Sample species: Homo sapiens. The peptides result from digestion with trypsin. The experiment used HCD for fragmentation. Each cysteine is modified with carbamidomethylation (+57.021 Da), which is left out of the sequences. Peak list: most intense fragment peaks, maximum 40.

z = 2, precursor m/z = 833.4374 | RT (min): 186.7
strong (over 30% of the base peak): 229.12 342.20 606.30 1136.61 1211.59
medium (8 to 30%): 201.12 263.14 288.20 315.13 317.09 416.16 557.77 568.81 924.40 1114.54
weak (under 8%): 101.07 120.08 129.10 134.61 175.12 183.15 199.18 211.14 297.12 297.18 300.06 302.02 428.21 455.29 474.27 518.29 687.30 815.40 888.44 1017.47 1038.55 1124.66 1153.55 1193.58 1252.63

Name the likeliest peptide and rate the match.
{"DILIPPEGELDADLR": "99%"}

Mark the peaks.
y1 175.12
int IP-CO 183.15
a2 201.12
int IP 211.14
b2 229.12
y2 288.20
b3 342.20
b4 455.29
y4 474.27
y10^2 557.77
y11^2 606.30
y8 888.44
y10 1114.54
y11-H2O 1193.58
y11 1211.59